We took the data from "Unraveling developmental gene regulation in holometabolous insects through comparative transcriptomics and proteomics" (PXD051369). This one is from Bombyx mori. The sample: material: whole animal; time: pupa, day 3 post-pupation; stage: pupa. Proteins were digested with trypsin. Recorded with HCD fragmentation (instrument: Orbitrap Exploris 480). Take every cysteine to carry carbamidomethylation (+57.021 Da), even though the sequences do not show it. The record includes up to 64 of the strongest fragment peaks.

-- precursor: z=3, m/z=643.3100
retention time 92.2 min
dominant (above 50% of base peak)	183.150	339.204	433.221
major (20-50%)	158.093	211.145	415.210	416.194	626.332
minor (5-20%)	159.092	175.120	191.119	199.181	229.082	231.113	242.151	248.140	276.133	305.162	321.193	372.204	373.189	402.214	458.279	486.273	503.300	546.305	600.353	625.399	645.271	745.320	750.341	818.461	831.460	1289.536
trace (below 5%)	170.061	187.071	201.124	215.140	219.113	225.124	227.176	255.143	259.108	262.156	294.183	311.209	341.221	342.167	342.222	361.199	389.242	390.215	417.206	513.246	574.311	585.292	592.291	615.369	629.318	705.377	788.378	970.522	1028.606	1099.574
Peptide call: FAPIPLSDDNLCSHWR (confidence 90%)
Modified residues: only the fixed ones
Formula: C86H126N24O25S
Monoisotopic mass: 1926.9047 Da
Mass error: +1.8 ppm
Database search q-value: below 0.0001
Order taken from the database: F1-A2, P3-I4, P5-L6, S7-L11, S13-H14
Explained peaks:
158.09  y1-NH3
159.09  W immonium
175.12  y1
191.12  a2
219.11  b2
361.20  y2
585.29  y4
645.27  y10++
745.32  y5
750.34  y12++
1289.54  y10